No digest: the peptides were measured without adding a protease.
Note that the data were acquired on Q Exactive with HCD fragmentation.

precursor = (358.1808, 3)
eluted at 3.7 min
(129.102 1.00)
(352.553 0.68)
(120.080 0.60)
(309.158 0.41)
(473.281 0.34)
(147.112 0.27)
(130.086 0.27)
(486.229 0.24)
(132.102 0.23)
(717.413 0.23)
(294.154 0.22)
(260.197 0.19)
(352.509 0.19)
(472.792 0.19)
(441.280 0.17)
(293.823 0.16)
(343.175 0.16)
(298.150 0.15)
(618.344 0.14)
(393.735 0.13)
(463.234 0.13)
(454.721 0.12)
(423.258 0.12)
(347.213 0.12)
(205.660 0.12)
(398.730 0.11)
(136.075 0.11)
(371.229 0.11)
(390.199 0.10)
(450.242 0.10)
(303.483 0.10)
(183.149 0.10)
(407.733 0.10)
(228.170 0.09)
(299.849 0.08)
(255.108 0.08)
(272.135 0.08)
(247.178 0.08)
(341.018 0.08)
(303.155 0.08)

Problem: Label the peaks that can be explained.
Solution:
mz,ion
120.080,imm. F
486.229,b4
294.154,y4²⁺
352.509,prec-NH3³⁺
390.199,b6²⁺
450.242,y3
255.108,b2-NH3
272.135,b2

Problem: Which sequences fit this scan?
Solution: DRVDHRQF
Confidence in the match: 0.98

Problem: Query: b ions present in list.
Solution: b2, b4 and b6.

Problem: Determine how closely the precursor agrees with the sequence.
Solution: The calculated value is m/z 358.1809, and the resulting error is -0.4 ppm.

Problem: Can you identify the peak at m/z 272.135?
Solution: m/z 272.135 is assigned as b2, that is, the first 2 residues (DR), charge 1+.